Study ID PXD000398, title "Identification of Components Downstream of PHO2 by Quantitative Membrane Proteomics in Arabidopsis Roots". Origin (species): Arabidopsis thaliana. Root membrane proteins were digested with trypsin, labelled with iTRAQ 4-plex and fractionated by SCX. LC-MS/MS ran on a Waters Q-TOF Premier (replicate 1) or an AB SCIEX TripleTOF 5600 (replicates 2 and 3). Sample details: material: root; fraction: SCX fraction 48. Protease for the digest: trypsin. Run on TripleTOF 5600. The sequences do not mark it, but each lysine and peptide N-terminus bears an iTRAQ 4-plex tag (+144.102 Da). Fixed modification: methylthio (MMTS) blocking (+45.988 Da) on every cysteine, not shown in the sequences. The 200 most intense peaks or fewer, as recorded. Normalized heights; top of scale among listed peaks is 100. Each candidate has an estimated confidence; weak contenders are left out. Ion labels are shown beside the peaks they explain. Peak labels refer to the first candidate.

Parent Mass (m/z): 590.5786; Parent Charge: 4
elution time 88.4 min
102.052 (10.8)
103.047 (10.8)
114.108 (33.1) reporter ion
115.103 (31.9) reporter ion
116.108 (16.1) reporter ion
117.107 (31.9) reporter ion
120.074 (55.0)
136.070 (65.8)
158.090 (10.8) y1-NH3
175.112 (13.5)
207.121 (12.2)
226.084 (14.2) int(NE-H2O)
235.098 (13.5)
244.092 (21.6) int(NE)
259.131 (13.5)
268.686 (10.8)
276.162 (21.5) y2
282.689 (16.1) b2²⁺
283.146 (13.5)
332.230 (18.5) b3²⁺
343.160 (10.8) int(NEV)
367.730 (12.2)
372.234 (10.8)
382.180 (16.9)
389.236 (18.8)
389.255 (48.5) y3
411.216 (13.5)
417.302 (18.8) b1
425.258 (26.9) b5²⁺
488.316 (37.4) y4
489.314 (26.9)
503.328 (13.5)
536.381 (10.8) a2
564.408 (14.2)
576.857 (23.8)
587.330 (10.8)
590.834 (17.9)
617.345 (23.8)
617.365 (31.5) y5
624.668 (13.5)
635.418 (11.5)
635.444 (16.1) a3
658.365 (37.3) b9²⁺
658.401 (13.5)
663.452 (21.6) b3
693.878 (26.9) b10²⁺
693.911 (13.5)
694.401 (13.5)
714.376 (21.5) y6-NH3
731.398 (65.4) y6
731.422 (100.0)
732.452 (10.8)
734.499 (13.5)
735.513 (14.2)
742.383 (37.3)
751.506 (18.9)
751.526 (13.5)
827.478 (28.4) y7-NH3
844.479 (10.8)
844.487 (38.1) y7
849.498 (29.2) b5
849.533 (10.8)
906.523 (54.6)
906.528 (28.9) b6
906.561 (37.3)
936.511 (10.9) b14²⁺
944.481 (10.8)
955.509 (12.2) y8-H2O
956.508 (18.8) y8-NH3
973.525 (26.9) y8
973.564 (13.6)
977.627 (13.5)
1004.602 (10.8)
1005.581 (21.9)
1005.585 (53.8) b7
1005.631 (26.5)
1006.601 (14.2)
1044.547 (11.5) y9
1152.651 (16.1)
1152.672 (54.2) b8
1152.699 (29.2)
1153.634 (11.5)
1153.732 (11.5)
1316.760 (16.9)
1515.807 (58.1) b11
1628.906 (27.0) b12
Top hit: KFVADGVFYAELNEVLTR
Certainty: confident
Chemical formula: C104[13C]6H171N25[15N]2O30
Calculated mass: 2358.2827 Da
Precursor mass error: +1.1 ppm
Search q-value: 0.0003
Measured neutral mass: 2358.285 Da
Order not fixed by the main ion series: A4-D5, T17-R18